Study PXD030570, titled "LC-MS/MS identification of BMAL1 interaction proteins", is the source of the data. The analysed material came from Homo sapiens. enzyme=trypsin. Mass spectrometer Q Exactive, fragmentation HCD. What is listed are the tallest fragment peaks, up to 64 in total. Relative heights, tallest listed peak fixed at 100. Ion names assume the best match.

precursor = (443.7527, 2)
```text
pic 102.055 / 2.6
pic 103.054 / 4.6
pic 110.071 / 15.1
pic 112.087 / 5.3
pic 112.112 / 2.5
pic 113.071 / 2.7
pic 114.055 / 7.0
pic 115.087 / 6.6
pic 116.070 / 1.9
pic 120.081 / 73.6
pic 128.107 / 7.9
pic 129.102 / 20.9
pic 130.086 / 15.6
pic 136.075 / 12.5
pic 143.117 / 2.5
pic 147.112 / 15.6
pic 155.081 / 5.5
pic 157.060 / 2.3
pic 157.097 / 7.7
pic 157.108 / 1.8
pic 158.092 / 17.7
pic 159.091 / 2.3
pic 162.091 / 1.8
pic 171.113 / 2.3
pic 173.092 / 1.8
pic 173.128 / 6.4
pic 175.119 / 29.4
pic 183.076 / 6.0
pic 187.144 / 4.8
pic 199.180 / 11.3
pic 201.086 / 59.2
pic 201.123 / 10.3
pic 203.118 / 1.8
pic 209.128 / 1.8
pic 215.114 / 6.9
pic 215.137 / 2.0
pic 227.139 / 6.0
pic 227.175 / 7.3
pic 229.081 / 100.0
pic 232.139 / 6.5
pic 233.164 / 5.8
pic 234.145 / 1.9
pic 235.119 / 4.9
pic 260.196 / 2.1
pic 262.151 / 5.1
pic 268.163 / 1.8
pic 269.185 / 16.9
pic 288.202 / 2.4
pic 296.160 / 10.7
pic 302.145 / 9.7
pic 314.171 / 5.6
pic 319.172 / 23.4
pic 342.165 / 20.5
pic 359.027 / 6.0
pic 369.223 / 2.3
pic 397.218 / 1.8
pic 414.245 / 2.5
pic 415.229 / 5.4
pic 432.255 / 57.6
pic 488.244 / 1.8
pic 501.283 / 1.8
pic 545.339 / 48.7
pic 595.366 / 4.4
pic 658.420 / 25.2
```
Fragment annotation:
m/z 175.12: y1
m/z 232.14: y2
m/z 319.17: y3
m/z 432.26: y4
m/z 545.34: y5
m/z 658.42: y6
m/z 114.06: b1
m/z 229.08: b2
m/z 342.17: b3
m/z 157.11: y1-H2O
m/z 158.09: y1-NH3
m/z 215.11: y2-NH3
m/z 302.15: y3-NH3
m/z 414.25: y4-H2O
m/z 415.23: y4-NH3
m/z 201.09: a2
m/z 314.17: a3
m/z 173.13: int LS-CO
m/z 199.18: int LL-CO
m/z 201.12: int LS
m/z 227.18: int LL
m/z 112.09: immonium R-NH3
ID: (+26.02)-SDLLLSGR
Estimated confidence: 85%
Modified residues: an acetaldehyde adduct on the N-terminus
Precursor mass error: -1.3 ppm
Share of listed intensity explained: 61%
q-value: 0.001
Taxon: Homo sapiens
Neutral mass: 885.491 Da
Residues the ladder does not order: none